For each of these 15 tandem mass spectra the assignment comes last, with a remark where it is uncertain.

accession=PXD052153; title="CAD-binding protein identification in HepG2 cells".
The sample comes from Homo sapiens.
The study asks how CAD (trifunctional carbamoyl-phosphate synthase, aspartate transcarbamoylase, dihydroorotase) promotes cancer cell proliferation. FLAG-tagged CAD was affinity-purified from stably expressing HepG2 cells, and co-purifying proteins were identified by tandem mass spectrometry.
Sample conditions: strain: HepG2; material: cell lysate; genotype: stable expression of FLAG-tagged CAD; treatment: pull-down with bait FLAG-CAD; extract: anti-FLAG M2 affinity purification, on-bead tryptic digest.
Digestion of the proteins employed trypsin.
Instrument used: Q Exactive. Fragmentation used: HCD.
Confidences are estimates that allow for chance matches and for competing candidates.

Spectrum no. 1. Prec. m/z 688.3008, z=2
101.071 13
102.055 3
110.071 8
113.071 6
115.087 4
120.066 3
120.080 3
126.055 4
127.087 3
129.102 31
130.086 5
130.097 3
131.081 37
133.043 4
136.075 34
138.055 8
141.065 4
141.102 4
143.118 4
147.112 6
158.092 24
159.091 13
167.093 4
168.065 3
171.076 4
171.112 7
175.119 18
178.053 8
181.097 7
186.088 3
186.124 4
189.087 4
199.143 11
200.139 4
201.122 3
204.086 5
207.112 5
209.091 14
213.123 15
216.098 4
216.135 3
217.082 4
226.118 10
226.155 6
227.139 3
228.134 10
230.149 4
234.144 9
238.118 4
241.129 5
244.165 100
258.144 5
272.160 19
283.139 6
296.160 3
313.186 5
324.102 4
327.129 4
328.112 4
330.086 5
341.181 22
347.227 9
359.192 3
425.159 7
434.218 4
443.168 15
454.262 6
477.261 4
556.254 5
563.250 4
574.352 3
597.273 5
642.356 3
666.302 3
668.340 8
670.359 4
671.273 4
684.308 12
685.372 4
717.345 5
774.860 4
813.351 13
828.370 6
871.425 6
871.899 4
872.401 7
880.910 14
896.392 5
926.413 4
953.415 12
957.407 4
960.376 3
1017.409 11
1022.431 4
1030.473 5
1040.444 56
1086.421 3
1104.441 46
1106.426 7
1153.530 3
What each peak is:
102.055 → immonium E
131.081 → a1
133.043 → immonium C(cam)
136.075 → immonium Y
158.092 → y1-NH3
175.119 → y1
244.165 → a2
258.144 → internal-LSG
272.160 → b2
341.181 → b3-H2O
359.192 → b3
434.218 → y3
563.250 → b5
597.273 → y4
666.302 → y5-H2O
684.308 → y5
813.351 → y6
896.392 → y7-CH4SO
953.415 → y8-CH4SO
960.376 → y7
1017.409 → y8
1040.444 → y9-CH4SO
1086.421 → y9-H2O
1104.441 → y9
1153.530 → y10-CH4SO
Possible identities:
#1 (+57.02)-TLSGM(+15.99)ESYC(+57.02)VR - 0.65

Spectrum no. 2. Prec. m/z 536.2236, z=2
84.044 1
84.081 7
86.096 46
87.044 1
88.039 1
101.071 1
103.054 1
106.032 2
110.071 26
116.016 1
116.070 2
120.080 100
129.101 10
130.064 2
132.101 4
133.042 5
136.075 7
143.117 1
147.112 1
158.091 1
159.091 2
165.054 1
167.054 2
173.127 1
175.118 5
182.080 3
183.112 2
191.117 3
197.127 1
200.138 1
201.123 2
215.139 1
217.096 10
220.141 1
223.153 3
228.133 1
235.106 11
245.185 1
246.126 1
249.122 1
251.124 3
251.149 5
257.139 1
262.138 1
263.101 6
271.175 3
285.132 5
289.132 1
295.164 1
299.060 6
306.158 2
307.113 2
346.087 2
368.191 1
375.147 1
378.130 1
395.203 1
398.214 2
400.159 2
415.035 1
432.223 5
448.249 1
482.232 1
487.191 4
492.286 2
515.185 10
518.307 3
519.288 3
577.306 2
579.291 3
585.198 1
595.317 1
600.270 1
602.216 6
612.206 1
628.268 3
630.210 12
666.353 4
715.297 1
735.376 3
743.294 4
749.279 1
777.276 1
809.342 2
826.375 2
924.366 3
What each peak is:
86.096 → immonium L/I
88.039 → immonium D
110.071 → immonium H
120.080 → immonium F
136.075 → immonium Y
182.080 → y1
223.153 → internal-HI-CO
235.106 → a2
251.149 → internal-HI
257.139 → internal-FH-CO
263.101 → b2
285.132 → internal-FH
295.164 → y2
346.087 → internal-DDD
378.130 → b3
398.214 → internal-FHI
400.159 → internal-DFH
432.223 → y3
515.185 → internal-DDFH
579.291 → y4
777.276 → b6
809.342 → y6
924.366 → y7
Possible identities:
#1 FDDDFHIY - 0.85

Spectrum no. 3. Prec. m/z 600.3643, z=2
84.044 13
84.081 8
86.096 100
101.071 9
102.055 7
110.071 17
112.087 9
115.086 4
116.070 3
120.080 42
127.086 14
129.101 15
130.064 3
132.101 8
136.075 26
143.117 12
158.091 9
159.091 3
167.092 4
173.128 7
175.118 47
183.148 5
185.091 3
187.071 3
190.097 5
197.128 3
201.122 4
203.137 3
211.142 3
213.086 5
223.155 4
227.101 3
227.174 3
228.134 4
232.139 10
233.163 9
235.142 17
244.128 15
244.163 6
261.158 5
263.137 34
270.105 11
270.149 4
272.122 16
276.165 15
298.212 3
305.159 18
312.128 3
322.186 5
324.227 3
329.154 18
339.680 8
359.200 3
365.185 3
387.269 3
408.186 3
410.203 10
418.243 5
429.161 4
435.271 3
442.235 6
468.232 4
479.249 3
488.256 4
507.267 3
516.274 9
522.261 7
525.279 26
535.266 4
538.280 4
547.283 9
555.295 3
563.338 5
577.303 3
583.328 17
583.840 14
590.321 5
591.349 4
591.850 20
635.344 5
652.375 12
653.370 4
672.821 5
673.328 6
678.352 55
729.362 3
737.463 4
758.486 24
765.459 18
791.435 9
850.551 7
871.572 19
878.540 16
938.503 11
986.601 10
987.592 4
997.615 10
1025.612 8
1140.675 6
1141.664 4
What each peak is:
86.096 → immonium L/I
112.087 → immonium R-NH3
120.080 → immonium F
158.091 → y1-NH3
175.118 → y1
270.149 → b4 2+
305.159 → y2-NH3
312.128 → b2-NH3
322.186 → y2
324.227 → internal-LPL
329.154 → b2
418.243 → y3-NH3
435.271 → y3
442.235 → b3
522.261 → b4-NH3
591.850 → precursor-NH3 2+
635.344 → b5-NH3
652.375 → b5
737.463 → a6
758.486 → y6
765.459 → b6
850.551 → a7
871.572 → y7
878.540 → b7
986.601 → y8
997.615 → a8
1025.612 → b8
Possible identities:
#1 (+57.02)-RDLPLLLFR - 0.75

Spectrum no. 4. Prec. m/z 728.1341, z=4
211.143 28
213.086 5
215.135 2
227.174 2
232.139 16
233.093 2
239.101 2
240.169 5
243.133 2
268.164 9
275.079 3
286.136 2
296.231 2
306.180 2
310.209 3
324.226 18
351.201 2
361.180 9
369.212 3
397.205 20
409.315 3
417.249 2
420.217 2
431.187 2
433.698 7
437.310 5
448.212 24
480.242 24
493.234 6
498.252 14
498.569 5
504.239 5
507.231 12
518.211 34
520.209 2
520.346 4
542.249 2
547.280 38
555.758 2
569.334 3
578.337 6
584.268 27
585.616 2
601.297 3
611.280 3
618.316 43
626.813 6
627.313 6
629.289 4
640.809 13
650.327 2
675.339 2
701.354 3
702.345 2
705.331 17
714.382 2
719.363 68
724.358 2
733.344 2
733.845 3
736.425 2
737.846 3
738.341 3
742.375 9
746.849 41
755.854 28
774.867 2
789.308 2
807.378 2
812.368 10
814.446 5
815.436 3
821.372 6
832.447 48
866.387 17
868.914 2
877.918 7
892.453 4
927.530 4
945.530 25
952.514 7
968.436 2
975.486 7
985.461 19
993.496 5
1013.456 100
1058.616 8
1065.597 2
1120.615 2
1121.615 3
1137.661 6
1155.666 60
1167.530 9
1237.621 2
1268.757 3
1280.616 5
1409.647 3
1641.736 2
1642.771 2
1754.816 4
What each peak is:
211.143 → internal-LP
215.135 → internal-LT
227.174 → internal-LL
232.139 → y2
233.093 → internal-TM
243.133 → internal-LE
268.164 → internal-PGL
275.079 → b2
324.226 → internal-LPL
361.180 → y3
397.205 → internal-PGLE
431.187 → y4-NH3
433.698 → b8 2+
437.310 → internal-LPLL
448.212 → y4
498.252 → internal-PGLET
507.231 → b9 2+
518.211 → b4
547.280 → y5
555.758 → b10 2+
569.334 → y11-H2O 2+
578.337 → y11 2+
584.268 → b11 2+
618.316 → y6
629.289 → internal-PGLETM
640.809 → b12 2+
701.354 → y7-H2O
705.331 → b13 2+
719.363 → y7
746.849 → b14-H2O 2+
755.854 → b14 2+
812.368 → b15-H2O 2+
815.436 → y15 2+
821.372 → b15 2+
832.447 → y8
866.387 → b8
868.914 → b16-H2O 2+
877.918 → b16 2+
945.530 → y9
985.461 → a9
1013.456 → b9
1058.616 → y10
1137.661 → y11-H2O
1155.666 → y11
1167.530 → b11
1268.757 → y12
1280.616 → b12
1409.647 → b13
1641.736 → b15
1754.816 → b16
Possible identities:
#1 (+57.02)-C(+57.02)GSRPPPGFPGLETMLPLLLTAVSEGR - 0.65

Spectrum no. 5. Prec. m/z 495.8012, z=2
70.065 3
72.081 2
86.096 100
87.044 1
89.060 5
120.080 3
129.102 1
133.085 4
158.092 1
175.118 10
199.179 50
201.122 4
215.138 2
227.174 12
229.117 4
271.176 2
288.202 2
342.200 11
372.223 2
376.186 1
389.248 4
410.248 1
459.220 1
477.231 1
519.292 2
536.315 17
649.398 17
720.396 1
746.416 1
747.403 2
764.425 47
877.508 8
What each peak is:
86.096 → immonium L/I
120.080 → immonium F
158.092 → y1-NH3
175.118 → y1
199.179 → a2
201.122 → internal-LD-CO
215.138 → internal-TI
227.174 → b2
229.117 → internal-LD
271.176 → y2-NH3
288.202 → y2
342.200 → b3
372.223 → y3-NH3
376.186 → internal-DIF
389.248 → y3
477.231 → internal-DIFT
519.292 → y4-NH3
536.315 → y4
649.398 → y5
746.416 → y6-H2O
747.403 → y6-NH3
764.425 → y6
877.508 → y7
Possible identities:
#1 LLDIFTIR - 0.99

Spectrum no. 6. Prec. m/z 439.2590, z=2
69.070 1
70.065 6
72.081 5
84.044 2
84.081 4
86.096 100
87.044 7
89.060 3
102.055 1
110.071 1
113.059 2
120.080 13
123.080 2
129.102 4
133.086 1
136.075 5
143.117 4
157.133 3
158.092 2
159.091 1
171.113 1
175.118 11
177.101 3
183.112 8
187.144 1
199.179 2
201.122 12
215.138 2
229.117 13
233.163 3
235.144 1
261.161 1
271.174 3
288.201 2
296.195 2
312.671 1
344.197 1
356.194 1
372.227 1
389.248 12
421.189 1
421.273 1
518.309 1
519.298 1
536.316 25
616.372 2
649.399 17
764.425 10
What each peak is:
86.096 → immonium L/I
120.080 → immonium F
158.092 → y1-NH3
175.118 → y1
187.144 → internal-TI-CO
201.122 → a2
215.138 → internal-TI
229.117 → b2
271.174 → y2-NH3
288.201 → y2
389.248 → y3
518.309 → y4-H2O
536.316 → y4
649.399 → y5
764.425 → y6
Possible identities:
#1 LDIFTIR - 0.99

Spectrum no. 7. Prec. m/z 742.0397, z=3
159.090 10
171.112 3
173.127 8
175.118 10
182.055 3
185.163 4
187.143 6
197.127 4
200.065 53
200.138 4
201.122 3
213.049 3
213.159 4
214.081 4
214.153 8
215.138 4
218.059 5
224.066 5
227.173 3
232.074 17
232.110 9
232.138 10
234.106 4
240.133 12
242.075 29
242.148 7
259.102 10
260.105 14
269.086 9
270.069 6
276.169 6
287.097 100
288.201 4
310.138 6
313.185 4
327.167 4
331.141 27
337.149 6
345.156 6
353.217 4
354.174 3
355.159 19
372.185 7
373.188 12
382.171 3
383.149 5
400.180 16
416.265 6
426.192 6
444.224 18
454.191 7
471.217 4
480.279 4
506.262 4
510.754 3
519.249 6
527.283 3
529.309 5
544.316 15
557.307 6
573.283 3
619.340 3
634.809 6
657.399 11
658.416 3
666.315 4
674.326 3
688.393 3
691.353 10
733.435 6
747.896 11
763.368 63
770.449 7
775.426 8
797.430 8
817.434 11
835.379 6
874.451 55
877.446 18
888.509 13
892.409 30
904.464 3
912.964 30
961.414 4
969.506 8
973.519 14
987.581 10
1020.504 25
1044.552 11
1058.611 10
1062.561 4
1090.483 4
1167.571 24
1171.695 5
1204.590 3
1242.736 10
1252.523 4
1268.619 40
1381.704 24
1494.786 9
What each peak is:
175.118 → y1
185.163 → internal-VI-CO
187.143 → internal-LT-CO
197.127 → internal-LT-H2O
213.159 → internal-VI
215.138 → internal-LT
227.173 → internal-IL
232.074 → internal-AC(+57.02)
232.110 → internal-C(+57.02)V-CO
232.138 → y2
259.102 → a2
260.105 → internal-C(+57.02)V
269.086 → b2-H2O
270.069 → b2-NH3
276.169 → internal-FK
287.097 → b2
331.141 → internal-AC(+57.02)V
345.156 → internal-IAC(+57.02)
372.185 → a3
373.188 → internal-C(+57.02)VI
382.171 → b3-H2O
383.149 → b3-NH3
400.180 → b3
444.224 → internal-IAC(+57.02)V
454.191 → b4-NH3
471.217 → b4
506.262 → internal-TFKE
510.754 → y9 2+
519.249 → y5
634.809 → y11 2+
666.315 → y6
691.353 → y12 2+
747.896 → y13 2+
763.368 → y7
797.430 → y14 2+
877.446 → y15 2+
892.409 → y8
912.964 → y16 2+
969.506 → y17 2+
1020.504 → y9
1167.571 → y10
1204.590 → b10
1268.619 → y11
1381.704 → y12
1494.786 → y13
Possible identities:
#1 D(+57.02)NIAC(+57.02)VILTFKEPFGTEGR - 0.45
#2 (+57.02)-DNIAC(+57.02)VILTFKEPFGTEGR - 0.15
The fragments leave the site open.

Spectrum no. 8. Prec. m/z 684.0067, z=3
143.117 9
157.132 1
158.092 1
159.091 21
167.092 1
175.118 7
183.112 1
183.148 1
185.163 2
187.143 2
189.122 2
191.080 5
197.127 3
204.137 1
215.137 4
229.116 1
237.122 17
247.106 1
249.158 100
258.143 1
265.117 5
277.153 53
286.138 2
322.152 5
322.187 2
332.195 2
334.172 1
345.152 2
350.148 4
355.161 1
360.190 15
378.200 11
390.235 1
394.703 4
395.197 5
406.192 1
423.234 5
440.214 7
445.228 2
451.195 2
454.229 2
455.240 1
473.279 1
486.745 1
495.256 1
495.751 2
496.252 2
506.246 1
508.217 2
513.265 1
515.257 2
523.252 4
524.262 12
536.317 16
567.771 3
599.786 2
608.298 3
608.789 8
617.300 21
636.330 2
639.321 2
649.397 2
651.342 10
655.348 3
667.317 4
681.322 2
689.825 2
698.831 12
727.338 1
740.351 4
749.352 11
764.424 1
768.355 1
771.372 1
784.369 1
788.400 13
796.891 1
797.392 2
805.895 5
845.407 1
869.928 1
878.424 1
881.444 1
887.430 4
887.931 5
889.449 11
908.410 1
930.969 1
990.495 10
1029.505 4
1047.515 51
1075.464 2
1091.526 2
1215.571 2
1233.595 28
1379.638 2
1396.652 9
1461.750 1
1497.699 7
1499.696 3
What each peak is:
158.092 → y1-NH3
159.091 → immonium W
175.118 → y1
187.143 → internal-LT-CO
197.127 → internal-LT-H2O
215.137 → internal-LT
229.116 → internal-DL
237.122 → internal-TY-CO
247.106 → internal-TY-H2O
249.158 → a2
265.117 → internal-TY
277.153 → b2
322.152 → internal-YW-CO
322.187 → y2
345.152 → internal-WGT
350.148 → internal-YW
360.190 → internal-YLT-H2O
378.200 → internal-YLT
390.235 → internal-LYL
394.703 → y6 2+
423.234 → y3
440.214 → b3
445.228 → y7 2+
451.195 → internal-TYW
486.745 → y8-H2O 2+
495.751 → y8 2+
496.252 → y8 2+ iso1
508.217 → internal-TYWG
515.257 → y9-H2O 2+
524.262 → y9 2+
536.317 → y4
608.298 → y10-H2O 2+
608.789 → y10-NH3 2+
617.300 → y10 2+
636.330 → b5-H2O
651.342 → y5
689.825 → y11-H2O 2+
698.831 → y11 2+
740.351 → y12-H2O 2+
749.352 → y12 2+
771.372 → y6-NH3
788.400 → y6
796.891 → y13-H2O 2+
805.895 → y13 2+
878.424 → y14-H2O 2+
887.430 → y14 2+
887.931 → y14 2+ iso1
889.449 → y7
990.495 → y8
1029.505 → y9-H2O
1047.515 → y9
1233.595 → y10
1379.638 → y11-NH3
1396.652 → y11
1497.699 → y12
Possible identities:
#1 YLYLTYWGTTHDLTFR - 0.99

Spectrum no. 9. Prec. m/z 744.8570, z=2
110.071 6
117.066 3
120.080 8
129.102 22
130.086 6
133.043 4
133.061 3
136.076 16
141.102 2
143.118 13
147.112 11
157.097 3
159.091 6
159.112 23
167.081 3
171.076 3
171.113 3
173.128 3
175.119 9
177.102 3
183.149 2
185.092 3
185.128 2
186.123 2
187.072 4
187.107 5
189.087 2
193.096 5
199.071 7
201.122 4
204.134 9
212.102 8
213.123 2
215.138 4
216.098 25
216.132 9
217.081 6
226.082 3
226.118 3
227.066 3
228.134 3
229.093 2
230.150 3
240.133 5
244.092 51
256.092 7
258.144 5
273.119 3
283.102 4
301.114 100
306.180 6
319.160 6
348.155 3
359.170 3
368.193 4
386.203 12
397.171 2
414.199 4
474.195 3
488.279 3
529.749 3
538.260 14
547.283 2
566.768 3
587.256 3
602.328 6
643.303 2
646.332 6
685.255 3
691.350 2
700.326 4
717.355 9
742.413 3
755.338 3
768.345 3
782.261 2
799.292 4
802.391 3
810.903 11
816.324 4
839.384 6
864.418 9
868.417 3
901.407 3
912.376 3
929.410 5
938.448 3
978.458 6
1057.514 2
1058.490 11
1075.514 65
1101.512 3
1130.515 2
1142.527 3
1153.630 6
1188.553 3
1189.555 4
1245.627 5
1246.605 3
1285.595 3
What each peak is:
120.080 → immonium F
129.102 → y1-H2O
130.086 → y1-NH3
143.118 → internal-GL-CO
147.112 → y1
171.113 → internal-GL
212.102 → internal-PN
216.098 → a2
226.082 → b2-H2O
228.134 → internal-NI
229.093 → internal-NN
244.092 → b2
273.119 → a3
283.102 → b3-H2O
301.114 → b3
359.170 → internal-PNF
386.203 → a4
414.199 → b4
474.195 → internal-PNFD
488.279 → y4
529.749 → y9-NH3 2+
538.260 → y9 2+
602.328 → y5
700.326 → y6-NH3
717.355 → y6
755.338 → b7-NH3
864.418 → y7
978.458 → y8
1057.514 → y9-H2O
1058.490 → y9-NH3
1075.514 → y9
1245.627 → y11
Possible identities:
#1 GE(+57.02)GLPNFDNNNIK - 0.35
#2 (+57.02)-GEGLPNFDNNNIK - 0.35
The fragments leave the site open.

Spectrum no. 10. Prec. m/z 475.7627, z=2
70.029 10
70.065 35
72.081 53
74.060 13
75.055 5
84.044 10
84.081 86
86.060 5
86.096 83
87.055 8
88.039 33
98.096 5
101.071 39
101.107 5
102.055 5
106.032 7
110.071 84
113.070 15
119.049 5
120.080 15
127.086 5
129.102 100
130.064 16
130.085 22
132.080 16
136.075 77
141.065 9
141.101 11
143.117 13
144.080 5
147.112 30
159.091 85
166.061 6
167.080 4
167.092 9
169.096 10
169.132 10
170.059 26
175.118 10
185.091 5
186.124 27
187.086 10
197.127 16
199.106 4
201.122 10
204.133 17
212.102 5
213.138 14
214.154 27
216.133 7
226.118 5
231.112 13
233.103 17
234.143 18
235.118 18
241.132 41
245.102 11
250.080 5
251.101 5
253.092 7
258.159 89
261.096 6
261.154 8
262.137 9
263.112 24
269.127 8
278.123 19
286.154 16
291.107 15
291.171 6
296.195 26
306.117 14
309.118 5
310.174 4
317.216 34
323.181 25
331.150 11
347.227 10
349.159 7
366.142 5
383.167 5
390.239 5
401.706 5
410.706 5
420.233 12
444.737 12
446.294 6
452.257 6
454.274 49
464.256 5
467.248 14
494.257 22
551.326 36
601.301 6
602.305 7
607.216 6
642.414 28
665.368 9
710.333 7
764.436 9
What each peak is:
70.065 → immonium P
72.081 → immonium V
86.096 → immonium L/I
87.055 → immonium N
110.071 → immonium H
159.091 → immonium W
258.159 → a2
286.154 → b2
317.216 → y2
349.159 → internal-NPH
383.167 → b3-NH3
420.233 → internal-PHK(+57.02)
454.274 → y3
467.248 → precursor-NH3 2+
551.326 → y4
665.368 → y5
764.436 → y6
Possible identities:
#1 WVNPHK(+57.02)L - 0.70

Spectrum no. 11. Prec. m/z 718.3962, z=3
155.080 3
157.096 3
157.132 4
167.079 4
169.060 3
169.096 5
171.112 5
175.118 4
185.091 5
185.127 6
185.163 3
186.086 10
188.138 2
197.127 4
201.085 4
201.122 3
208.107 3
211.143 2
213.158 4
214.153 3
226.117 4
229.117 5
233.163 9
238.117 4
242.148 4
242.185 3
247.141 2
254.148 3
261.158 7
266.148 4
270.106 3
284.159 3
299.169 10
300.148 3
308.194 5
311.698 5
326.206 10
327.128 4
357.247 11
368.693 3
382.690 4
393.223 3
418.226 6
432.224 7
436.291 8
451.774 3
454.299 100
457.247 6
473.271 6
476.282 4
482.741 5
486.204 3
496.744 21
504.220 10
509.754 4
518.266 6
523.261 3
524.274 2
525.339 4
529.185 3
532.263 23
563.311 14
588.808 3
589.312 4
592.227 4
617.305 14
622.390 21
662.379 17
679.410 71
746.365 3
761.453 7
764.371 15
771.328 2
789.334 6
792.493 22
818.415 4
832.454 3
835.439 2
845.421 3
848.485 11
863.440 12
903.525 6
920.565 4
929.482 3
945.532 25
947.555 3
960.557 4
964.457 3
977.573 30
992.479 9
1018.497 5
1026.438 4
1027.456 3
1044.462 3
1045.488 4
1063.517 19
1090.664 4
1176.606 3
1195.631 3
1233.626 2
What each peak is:
155.080 → internal-GP
157.132 → internal-AL-CO
169.096 → internal-PA
171.112 → internal-LG
185.127 → internal-AL
211.143 → internal-PL
242.185 → y2-H2O
300.148 → b4-H2O 2+
311.698 → y6 2+
357.247 → y3
382.690 → b5 2+
432.224 → b6 2+
436.291 → y4-H2O
454.299 → y4
486.204 → b3-H2O
496.744 → b7 2+
504.220 → b3
523.261 → b8-H2O 2+
525.339 → y5
532.263 → b8 2+
588.808 → b9 2+
589.312 → b9 2+ iso1
617.305 → b4
622.390 → y6
662.379 → y7-NH3
679.410 → y7
746.365 → b5-H2O
764.371 → b5
792.493 → y8
835.439 → a6
845.421 → b6-H2O
863.440 → b6
903.525 → y9-NH3
920.565 → y9
960.557 → y10-NH3
977.573 → y10
992.479 → b7
1045.488 → b8-H2O
1063.517 → b8
1090.664 → y11
1176.606 → b9
1233.626 → b10
Possible identities:
#1 C(+57.02)TK(+114.03)LFVEALGQIGPAPPLK - 0.70

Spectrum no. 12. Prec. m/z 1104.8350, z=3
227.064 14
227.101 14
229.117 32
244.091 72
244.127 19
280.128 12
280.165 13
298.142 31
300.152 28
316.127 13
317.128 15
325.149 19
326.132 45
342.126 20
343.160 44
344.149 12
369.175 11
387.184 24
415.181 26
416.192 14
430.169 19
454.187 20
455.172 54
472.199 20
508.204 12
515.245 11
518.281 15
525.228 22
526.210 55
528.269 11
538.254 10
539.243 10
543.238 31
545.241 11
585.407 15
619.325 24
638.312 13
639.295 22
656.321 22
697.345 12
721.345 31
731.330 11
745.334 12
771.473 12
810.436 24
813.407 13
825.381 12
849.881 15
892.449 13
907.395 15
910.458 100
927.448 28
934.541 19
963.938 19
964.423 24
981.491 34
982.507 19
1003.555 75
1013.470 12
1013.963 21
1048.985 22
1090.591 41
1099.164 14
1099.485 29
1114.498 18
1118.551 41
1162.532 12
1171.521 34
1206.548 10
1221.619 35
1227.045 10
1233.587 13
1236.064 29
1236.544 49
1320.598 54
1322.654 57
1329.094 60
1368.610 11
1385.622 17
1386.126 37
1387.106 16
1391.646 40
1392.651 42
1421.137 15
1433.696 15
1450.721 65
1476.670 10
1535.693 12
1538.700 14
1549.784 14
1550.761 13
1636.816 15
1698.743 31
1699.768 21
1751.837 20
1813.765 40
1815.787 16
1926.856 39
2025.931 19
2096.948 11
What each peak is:
227.064 → b2-NH3
229.117 → internal-VE
244.091 → b2
300.152 → internal-VEA
316.127 → internal-WE
317.128 → internal-NMA
325.149 → b3-H2O
326.132 → b3-NH3
343.160 → b3
387.184 → y3-H2O
415.181 → internal-DVEA
416.192 → internal-NMAV
430.169 → internal-WEN
454.187 → b4-H2O
455.172 → b4-NH3
472.199 → b4
515.245 → a5
518.281 → y4
525.228 → b5-H2O
526.210 → b5-NH3
543.238 → b5
619.325 → y5
638.312 → b6-H2O
639.295 → b6-NH3
656.321 → b6
813.407 → y6
825.381 → b7-NH3
849.881 → y14 2+
892.449 → y7-H2O
907.395 → y15 2+
910.458 → y7
963.938 → y16 2+
981.491 → y8
1013.470 → y17 2+
1013.963 → y17 2+ iso1
1048.985 → y18 2+
1099.164 → precursor-NH3 3+
1114.498 → y19 2+
1118.551 → y9
1162.532 → y20-H2O 2+
1171.521 → y20 2+
1227.045 → y21-H2O 2+
1233.587 → y10
1236.064 → y21 2+
1320.598 → y11
1329.094 → y22 2+
1368.610 → b12-H2O
1385.622 → y23 2+
1386.126 → y23 2+ iso1
1391.646 → y12
1392.651 → y12 iso1
1421.137 → y24 2+
1476.670 → y25-H2O 2+
1538.700 → y13
1698.743 → y14
1813.765 → y15
1926.856 → y16
2025.931 → y17
2096.948 → y18
Possible identities:
#1 QDVEALWENMAVIDC(+57.02)FASDHAPH(+57.02)TLEEK - 0.90

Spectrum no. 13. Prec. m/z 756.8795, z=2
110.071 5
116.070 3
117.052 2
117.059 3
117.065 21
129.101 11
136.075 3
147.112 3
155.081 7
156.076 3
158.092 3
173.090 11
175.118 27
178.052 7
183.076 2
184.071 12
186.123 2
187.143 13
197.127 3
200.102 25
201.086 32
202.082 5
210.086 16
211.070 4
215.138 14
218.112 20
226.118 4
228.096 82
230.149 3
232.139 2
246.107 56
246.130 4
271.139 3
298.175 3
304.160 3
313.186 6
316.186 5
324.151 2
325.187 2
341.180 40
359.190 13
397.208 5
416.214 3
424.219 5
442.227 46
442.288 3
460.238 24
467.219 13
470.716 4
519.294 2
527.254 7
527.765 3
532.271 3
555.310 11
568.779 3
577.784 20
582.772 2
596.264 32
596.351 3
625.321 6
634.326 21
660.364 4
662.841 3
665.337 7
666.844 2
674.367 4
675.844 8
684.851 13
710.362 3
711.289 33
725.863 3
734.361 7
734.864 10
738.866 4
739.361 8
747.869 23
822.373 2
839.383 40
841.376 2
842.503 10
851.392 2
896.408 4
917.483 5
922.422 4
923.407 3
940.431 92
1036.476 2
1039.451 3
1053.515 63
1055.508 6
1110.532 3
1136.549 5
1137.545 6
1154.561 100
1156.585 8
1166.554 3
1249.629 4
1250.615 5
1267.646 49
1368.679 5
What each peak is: -
Possible identities: unassigned

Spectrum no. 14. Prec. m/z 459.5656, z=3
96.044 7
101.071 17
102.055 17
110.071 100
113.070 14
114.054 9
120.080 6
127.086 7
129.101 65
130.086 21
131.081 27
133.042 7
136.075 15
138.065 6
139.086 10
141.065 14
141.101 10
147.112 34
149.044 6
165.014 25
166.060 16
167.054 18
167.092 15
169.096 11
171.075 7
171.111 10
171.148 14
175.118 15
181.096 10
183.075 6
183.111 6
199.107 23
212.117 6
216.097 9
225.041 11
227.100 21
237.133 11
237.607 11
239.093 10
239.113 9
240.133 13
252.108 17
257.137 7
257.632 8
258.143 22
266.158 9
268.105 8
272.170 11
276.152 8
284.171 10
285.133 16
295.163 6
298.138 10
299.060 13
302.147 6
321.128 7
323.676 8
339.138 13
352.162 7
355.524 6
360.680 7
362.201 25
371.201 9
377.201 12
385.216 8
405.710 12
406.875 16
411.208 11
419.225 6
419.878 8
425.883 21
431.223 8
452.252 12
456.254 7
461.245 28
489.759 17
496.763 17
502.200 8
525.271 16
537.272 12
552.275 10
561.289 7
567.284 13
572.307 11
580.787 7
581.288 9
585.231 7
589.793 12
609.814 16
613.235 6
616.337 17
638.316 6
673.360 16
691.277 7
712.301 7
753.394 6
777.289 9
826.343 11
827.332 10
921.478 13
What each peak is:
102.055 → immonium E
110.071 → immonium H
171.111 → a2
175.118 → y1
181.096 → b2-H2O
199.107 → b2
240.133 → internal-APA
272.170 → y2
377.201 → y6 2+
425.883 → y11 3+
461.245 → y8 2+
496.763 → y9 2+
580.787 → y10-H2O 2+
581.288 → y10-NH3 2+
589.793 → y10 2+
616.337 → y5
638.316 → y11 2+
753.394 → y6
921.478 → y8
Possible identities:
#1 TPE(+57.02)APAHSEKPR - 0.55
#2 (+57.02)-TPEAPAHSEKPR - 0.15
The fragments leave the site open.

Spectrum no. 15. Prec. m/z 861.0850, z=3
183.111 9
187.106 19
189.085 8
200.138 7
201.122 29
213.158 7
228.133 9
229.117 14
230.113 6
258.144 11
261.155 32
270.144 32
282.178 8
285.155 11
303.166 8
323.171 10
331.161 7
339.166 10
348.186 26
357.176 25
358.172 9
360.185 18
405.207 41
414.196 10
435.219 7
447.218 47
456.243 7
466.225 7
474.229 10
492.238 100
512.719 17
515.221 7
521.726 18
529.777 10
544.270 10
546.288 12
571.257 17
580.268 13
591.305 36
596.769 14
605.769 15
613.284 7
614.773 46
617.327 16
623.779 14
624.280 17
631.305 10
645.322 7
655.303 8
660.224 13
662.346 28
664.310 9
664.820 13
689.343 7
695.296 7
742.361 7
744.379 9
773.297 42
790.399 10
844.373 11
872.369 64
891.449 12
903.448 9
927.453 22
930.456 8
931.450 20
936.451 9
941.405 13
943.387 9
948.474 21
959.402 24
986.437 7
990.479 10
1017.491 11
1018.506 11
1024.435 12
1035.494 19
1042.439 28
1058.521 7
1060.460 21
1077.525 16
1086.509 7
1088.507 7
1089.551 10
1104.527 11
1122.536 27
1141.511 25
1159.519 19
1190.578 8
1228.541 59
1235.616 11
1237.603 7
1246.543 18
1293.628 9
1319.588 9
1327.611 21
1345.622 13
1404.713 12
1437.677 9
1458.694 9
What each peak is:
258.144 → internal-AVS
331.161 → y3-H2O
358.172 → internal-GTQA
360.185 → internal-SGSK
466.225 → y10-H2O 2+
521.726 → b9-H2O 2+
571.257 → b10-H2O 2+
580.268 → b10 2+
614.773 → b11-H2O 2+
623.779 → b11 2+
624.280 → b11 2+ iso1
645.322 → y7-H2O
660.224 → b5
664.310 → b12-H2O 2+
773.297 → b6
844.373 → a7
872.369 → b7
931.450 → y10-H2O
941.405 → b8-H2O
959.402 → b8
1042.439 → b9-H2O
1060.460 → b9
1088.507 → b21 2+
1141.511 → b10-H2O
1159.519 → b10
1228.541 → b11-H2O
1246.543 → b11
1327.611 → b12-H2O
1345.622 → b12
1404.713 → y15-H2O
1458.694 → b13
Possible identities:
#1 YEHDDIVSTVSVLSSGTQAVSGSKD - 0.90